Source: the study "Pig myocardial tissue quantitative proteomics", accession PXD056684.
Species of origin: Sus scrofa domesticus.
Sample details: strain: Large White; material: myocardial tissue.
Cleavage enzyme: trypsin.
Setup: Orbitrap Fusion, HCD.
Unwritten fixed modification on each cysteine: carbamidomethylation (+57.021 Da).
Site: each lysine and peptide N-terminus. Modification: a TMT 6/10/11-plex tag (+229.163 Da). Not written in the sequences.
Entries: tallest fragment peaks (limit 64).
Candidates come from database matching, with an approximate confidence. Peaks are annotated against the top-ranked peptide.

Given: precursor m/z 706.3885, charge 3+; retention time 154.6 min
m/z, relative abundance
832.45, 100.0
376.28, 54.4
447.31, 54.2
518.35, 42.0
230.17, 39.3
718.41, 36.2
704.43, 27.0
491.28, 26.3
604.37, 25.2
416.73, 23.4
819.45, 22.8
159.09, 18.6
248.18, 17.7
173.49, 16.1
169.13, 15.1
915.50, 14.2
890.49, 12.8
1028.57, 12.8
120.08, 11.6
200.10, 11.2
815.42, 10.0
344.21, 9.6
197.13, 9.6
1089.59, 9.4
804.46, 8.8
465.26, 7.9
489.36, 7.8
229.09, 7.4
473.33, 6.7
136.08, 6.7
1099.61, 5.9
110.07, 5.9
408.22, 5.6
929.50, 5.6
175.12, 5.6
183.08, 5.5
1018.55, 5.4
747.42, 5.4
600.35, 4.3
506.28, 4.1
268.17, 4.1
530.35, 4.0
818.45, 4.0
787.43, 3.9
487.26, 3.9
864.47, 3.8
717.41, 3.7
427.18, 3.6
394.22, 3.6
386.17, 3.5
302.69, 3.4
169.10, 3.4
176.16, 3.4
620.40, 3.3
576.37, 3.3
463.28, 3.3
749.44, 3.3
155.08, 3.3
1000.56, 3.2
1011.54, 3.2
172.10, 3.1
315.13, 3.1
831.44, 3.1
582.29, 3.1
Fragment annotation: [(376.28, "y1 +K"), (447.31, "y2 +A"), (518.35, "y3 +A"), (704.43, "y4 +W"), (819.45, "y5 +D"), (890.49, "y6 +A"), (1018.55, "y7 +Q"), (1089.59, "y8 +A"), (344.21, "b1 +N"), (491.28, "b2 +F"), (604.37, "b3 +I"), (718.41, "b4 +N"), (832.45, "b5 +N"), (929.50, "b6 +P"), (1028.57, "b7 +V"), (1099.61, "b8 +A"), (815.42, "b5-17"), (1011.54, "b7-17"), (463.28, "a2"), (576.37, "a3"), (804.46, "a5"), (169.13, "internal PV-28"), (197.13, "internal PV"), (200.10, "internal AQ"), (229.09, "internal NN"), (268.17, "internal PVA"), (315.13, "internal QAD"), (386.17, "internal AQAD"), (582.29, "internal PVAQAD"), (120.08, "imm F"), (159.09, "imm W"), (230.17, "cleaved tag")]
Best candidate: NFINNPVAQADWAAK (prob. 99%)
PTMs: only the fixed ones | Formula: C91[13C]8H151N23[15N]2O26 | Theoretical neutral mass: 2116.1471 Da | Precursor mass error: -1.6 ppm | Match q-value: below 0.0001 | Precursor neutral mass: 2116.144 Da | Order not shown by the fragments: none